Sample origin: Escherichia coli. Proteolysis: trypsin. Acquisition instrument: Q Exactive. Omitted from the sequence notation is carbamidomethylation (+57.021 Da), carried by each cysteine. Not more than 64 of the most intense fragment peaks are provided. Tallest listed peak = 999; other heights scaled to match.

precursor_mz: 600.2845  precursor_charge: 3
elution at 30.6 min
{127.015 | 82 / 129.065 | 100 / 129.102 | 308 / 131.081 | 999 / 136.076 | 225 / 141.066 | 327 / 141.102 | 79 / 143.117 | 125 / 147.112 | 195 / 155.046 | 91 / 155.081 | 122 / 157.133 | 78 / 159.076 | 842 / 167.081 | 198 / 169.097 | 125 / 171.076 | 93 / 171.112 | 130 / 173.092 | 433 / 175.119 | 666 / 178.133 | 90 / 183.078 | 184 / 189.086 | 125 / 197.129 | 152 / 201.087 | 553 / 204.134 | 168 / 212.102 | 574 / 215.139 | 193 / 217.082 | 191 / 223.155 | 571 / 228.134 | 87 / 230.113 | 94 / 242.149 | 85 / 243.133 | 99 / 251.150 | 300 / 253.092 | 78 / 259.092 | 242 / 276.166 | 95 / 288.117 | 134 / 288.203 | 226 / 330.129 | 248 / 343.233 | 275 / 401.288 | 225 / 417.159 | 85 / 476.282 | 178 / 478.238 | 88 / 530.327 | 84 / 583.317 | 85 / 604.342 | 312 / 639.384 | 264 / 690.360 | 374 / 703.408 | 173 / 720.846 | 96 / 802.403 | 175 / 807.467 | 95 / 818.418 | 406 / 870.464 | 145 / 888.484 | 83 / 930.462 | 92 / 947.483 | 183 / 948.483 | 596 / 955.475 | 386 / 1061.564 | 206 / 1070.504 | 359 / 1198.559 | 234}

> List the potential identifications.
{"ASAEEIQDHQCEILR": "confident, 99%"}

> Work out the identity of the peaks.
a2: 131.081
b2-H2O: 141.066
b2: 159.076
AE-CO internal: 173.092
y1: 175.119
AE-H2O internal: 183.078
AE internal: 201.087
b3-H2O: 212.102
EI-CO internal: 215.139
b3: 230.113
IQ internal: 242.149
EI internal: 243.133
DH internal: 253.092
EE internal: 259.092
SAE internal: 288.117
y2: 288.203
AEE internal: 330.129
y3: 401.288
SAEE internal: 417.159
y7^2: 478.238
y4: 530.327
y5: 690.360
y11^2: 720.846
y6: 818.418
y7: 955.475
y8: 1070.504
y9: 1198.559

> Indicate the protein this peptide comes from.
CDP-diacylglycerol pyrophosphatase (cdh, Q8X7A5), residues 237 to 251.